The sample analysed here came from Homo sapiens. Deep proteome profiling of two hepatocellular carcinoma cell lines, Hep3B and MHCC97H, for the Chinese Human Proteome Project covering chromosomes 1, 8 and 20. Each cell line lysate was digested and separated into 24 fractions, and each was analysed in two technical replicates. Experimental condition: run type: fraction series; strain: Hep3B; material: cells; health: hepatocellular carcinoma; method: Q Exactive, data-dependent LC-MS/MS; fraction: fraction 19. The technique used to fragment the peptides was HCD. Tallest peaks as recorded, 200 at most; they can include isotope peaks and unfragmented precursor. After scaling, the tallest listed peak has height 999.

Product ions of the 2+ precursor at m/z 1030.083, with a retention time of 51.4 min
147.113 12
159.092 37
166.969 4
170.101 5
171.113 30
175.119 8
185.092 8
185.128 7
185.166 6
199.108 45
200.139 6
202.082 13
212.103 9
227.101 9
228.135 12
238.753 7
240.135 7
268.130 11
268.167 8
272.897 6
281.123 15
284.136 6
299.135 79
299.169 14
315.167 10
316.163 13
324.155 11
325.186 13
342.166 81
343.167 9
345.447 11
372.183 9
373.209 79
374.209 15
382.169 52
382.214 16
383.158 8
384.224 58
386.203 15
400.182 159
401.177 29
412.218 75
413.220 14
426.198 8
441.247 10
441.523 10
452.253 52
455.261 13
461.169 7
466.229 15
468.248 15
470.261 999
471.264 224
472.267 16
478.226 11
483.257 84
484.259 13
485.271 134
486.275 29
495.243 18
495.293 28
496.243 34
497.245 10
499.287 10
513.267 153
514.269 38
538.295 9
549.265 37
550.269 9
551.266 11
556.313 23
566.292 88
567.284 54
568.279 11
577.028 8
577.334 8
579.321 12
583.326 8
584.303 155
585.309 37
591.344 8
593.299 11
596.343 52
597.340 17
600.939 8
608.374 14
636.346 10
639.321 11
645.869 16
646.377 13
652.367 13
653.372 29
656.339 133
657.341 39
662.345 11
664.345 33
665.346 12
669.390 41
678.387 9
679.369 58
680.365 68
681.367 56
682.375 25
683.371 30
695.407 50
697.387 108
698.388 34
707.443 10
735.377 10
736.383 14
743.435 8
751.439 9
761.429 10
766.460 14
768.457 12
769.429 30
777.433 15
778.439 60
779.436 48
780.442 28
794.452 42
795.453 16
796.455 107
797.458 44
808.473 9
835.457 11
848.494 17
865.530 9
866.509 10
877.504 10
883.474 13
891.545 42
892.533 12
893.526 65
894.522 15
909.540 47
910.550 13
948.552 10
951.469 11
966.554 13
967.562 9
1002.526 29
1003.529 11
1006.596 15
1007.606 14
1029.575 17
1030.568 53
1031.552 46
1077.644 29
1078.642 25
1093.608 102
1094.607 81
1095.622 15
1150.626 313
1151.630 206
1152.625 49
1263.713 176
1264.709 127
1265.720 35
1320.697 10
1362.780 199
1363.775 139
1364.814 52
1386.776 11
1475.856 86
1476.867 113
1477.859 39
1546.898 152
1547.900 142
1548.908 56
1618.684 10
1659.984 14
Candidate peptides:
1. TPSNIAIVLGPNLLWPPEK (confident)
Modifications: none; Theoretical neutral mass: 2058.1514 Da; Explained intensity: 79%; Bonds covered: 13 of 18; Observed mass: 2058.151 Da
Labelled peaks: 470.26 = y4; 1150.63 = y10; 471.26 = y4 isotope; 1151.63 = y10 isotope; 1362.78 = y12; 1263.71 = y11; 400.18 = b4; 584.30 = b6; 513.27 = b5; 1546.90 = y14; 1547.90 = y14 isotope; 1363.78 = y12 isotope; 485.27 = a5; 656.34 = y5; 1264.71 = y11 isotope; 1476.87 = y13 isotope; 697.39 = b7; 796.46 = b8; 1093.61 = y9; 566.29 = b6-H2O; 1475.86 = y13; 483.26 = internal PSNIA; 1094.61 = y9 isotope; 299.14 = internal PSN; 373.21 = y3; 412.22 = internal PSNI; 680.37 = b7-NH3; 778.44 = b8-H2O; 1548.91 = y14 2nd isotope; 681.37 = b7-NH3 isotope; 567.28 = b6-NH3; 452.25 = y4-H2O; 382.17 = b4-H2O; 596.34 = internal PSNIAI; 1152.63 = y10 2nd isotope; 779.44 = b8-H2O isotope; 909.54 = b9; 199.11 = b2; 797.46 = b8 isotope; 669.39 = a7; 657.34 = y5 isotope; 1477.86 = y13 2nd isotope; 514.27 = b5 isotope; 159.09 = immonium W; 585.31 = b6 isotope; 1265.72 = y11 2nd isotope; 698.39 = b7 isotope; 496.24 = b5-NH3; 769.43 = y6; 171.11 = a2; 486.28 = a5 isotope; 780.44 = b8-H2O 2nd isotope; 682.38 = b7-NH3 2nd isotope; 556.31 = a6; 472.27 = y4 2nd isotope; 386.20 = internal SNIA; 281.12 = internal PSN-H2O; 374.21 = y3 isotope; 299.17 = internal NIA; 413.22 = internal PSNI isotope; 1659.98 = y15; 325.19 = internal PNL; 484.26 = internal PSNIA isotope; 910.55 = b9 isotope; 966.55 = b10; 202.08 = internal SN; 147.11 = y1; 228.14 = internal NI; 768.46 = a8; 268.13 = b3-H2O; 324.16 = internal PPE; 315.17 = internal SNI; 497.25 = b5-NH3 isotope; 948.55 = b10-H2O; 538.30 = y9-H2O 2+; 967.56 = b10 isotope; 212.10 = internal PN; 227.10 = internal PE; 268.17 = internal LGP; 185.09 = internal PS; 383.16 = b4-NH3; 185.13 = internal IA; 200.14 = internal NI-CO